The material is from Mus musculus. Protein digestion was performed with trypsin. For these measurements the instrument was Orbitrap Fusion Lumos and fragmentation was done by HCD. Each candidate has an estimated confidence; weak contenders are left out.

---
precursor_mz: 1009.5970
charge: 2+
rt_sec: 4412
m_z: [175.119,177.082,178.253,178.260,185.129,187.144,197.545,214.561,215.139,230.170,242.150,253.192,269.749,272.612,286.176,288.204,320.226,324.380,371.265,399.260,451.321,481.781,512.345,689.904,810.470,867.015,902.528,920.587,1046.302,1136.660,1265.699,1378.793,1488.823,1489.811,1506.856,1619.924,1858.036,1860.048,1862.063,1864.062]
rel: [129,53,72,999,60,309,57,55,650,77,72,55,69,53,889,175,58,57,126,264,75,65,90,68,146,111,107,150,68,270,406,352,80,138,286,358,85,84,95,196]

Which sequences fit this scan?
TLAILQIESEK(tmtpro)AELR (firm)

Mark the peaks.
175.119	y1
185.129	LA internal
187.144	a2
215.139	b2
242.150	LQ internal
286.176	b3
288.204	y2
371.265	a4
399.260	b4
512.345	b5
689.904	y9 2+
810.470	y11 2+
867.015	y12 2+
902.528	y13 2+
920.587	y5
1136.660	y7
1265.699	y8
1378.793	y9
1488.823	y10-H2O
1489.811	y10-NH3
1506.856	y10
1619.924	y11

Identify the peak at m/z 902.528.
The m/z 902.528 peak is y13 2+, meaning the last 13 residues (AILQIESEKAELR), charge 2+.

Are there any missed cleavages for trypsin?
Missed cleavage count: 1; located after K11.

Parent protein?
NADH dehydrogenase [ubiquinone] 1 beta subcomplex subunit 5, mitochondrial (Ndufb5, Q9CQH3), residues 136 to 150.

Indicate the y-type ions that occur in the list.
y1, y2, y5, y7, y8, y9, y10, y11, y12 and y13.